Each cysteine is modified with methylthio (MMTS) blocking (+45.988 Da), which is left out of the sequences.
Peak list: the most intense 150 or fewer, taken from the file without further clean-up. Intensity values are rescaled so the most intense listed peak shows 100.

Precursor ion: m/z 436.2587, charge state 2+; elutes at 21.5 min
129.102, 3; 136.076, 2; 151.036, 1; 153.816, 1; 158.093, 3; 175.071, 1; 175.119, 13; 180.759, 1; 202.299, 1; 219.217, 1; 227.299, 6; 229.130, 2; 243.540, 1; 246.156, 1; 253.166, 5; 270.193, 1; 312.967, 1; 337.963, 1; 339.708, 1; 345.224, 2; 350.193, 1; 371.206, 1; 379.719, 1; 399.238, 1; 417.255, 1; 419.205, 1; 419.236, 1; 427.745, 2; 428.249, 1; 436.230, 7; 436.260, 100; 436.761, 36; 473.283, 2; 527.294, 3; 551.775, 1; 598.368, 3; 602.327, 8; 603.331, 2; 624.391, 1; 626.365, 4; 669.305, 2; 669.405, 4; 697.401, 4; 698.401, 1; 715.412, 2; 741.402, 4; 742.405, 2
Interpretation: LREQVAR
Est. probability: 99%
PTMs: none | Elemental formula: C36H66N14O11 | Monoisotopic mass: 870.5035 Da | Precursor mass error: -0.8 ppm | Matched intensity: 85% | Bonds covered: 6 of 6 | Observed mass: 870.503 Da
Peak identities: y1 +R 175.119, y2 +A 246.156, y3 +V 345.224, y4 +Q 473.283, y5 +E 602.327, y6 2+ +R 379.719, b2 +LR 270.193, b3 +E 399.238, b4 +Q 527.294, b5 +V 626.365, b6 +A 697.401, y1-NH3 158.093, y2-NH3 229.130, y6-NH3 741.402, y6-NH3 2+ 371.206, b2-NH3 253.166, a5 598.368, a6 669.405, precursor-NH3 2+ 427.745, precursor 2+ 436.260, precursor-NH3 2+ M+1 428.249, precursor 2+ M+1 436.761, y5 M+1 603.331, b6 M+1 698.401, y6-NH3 M+1 742.405

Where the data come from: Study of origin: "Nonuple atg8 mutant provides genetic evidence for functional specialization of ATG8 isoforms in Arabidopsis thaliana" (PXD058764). Source organism: Arabidopsis thaliana. Experimental condition: strain: Col-0; material: seedlings, 7-day-old; extract: streptavidin pull-down of biotinylated proteins, on-bead trypsin digest. Enzyme used for proteolysis: trypsin. Note that the data were acquired on Orbitrap Exploris 480 with HCD fragmentation.